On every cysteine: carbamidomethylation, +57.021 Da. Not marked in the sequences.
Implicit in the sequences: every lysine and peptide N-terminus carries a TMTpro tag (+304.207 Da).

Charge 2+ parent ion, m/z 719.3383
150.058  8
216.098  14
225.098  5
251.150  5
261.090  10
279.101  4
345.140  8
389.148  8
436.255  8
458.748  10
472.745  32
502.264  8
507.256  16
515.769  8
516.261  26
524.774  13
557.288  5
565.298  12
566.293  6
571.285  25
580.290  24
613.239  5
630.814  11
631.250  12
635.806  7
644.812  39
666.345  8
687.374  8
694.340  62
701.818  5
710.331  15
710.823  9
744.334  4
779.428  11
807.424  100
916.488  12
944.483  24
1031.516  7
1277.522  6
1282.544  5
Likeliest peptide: MEELHSQEM
Reliability: 0.99
Other possibilities: nothing close
PTMs: only the fixed ones; Molecular formula: C53[13C]7H97N13[15N]2O21S2; Calculated mass: 1436.6600 Da; Precursor mass error: +1.4 ppm; Explained intensity: 86%; Backbone bonds with an ion: 8 of 8; Source protein: Splicing factor, proline- and glutamine-rich (Sfpq, Q8VIJ6); Residues: 541-549; Observed mass: 1436.662 Da; Peptide ends: one end was not made by the enzyme; Order not shown by the fragments: none
Peak identities: 150.06 [y1+] | 279.10 [y2+] | 631.25 [y5+] | 744.33 [y6+] | 436.26 [b1+] | 565.30 [b2+] | 694.34 [b3+] | 807.42 [b4+] | 944.48 [b5+] | 472.75 [b5++] | 1031.52 [b6+] | 516.26 [b6++] | 580.29 [b7++] | 644.81 [b8++] | 261.09 [y2-H2O+] | 389.15 [y3-H2O+] | 613.24 [y5-H2O+] | 507.26 [b6-H2O++] | 571.29 [b7-H2O++] | 635.81 [b8-H2O++] | 666.35 [a3+] | 779.43 [a4+] | 916.49 [a5+] | 710.33 [precursor-H2O++] | 710.82 [precursor-NH3++] | 216.10 [int SQ] | 225.10 [int HS] | 251.15 [int LH] | 345.14 [int SQE]

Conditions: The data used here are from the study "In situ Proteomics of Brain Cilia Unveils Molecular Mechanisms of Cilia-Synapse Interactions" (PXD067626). Taxon: Mus musculus. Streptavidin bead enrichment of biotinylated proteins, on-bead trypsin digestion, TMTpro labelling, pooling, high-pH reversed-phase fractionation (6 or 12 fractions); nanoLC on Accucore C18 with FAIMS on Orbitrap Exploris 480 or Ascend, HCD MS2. Recorded for this sample: extract: streptavidin-enriched biotinylated proteins; fraction: fraction 2. Proteins were digested with trypsin. The data were collected using HCD fragmentation.